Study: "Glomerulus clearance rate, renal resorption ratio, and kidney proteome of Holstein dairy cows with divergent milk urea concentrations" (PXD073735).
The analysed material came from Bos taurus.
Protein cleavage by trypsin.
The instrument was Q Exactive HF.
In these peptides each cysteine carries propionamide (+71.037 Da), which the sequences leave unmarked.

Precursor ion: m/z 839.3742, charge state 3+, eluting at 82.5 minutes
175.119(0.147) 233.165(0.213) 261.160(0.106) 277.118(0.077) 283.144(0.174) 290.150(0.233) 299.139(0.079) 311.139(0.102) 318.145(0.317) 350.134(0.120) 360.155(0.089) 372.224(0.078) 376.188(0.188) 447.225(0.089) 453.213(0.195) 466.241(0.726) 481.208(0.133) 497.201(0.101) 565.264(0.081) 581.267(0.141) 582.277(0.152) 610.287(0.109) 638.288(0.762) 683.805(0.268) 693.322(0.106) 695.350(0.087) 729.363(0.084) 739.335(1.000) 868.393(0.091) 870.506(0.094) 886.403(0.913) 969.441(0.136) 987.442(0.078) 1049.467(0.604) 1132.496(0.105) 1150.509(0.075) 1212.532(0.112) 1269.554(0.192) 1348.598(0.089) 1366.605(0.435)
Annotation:
ion	m/z
y1	175.119
y4	466.241
y5	581.267
y6	638.288
y7	739.335
y9	1049.467
y10	1212.532
y11	1269.554
y12	1366.605
y12^2+	683.805
b2	261.160
b3	376.188
b4	447.225
b5	610.287
b7	886.403
b8	987.442
b9	1150.509
y6-NH3^2+	311.139
y12-H2O	1348.598
b7-H2O	868.393
b8-H2O	969.441
b9-H2O	1132.496
a2	233.165
internal FE	277.118
internal YPG	318.145
internal DAY	350.134
internal YPGY	481.208
internal DAYF	497.201
Best candidate: FLDAYFETYPGYYFTGDGAYR (99%)
PTMs: none; Elemental formula: C122H154N24O35; Calculated monoisotopic mass: 2515.1008 Da; Matched intensity: 84%; Bond coverage: 15 of 20; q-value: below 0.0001; Measured neutral mass: 2515.101 Da; Residues whose order the peaks leave open: F1-L2, F6-E7, Y13-F14, G18-Y20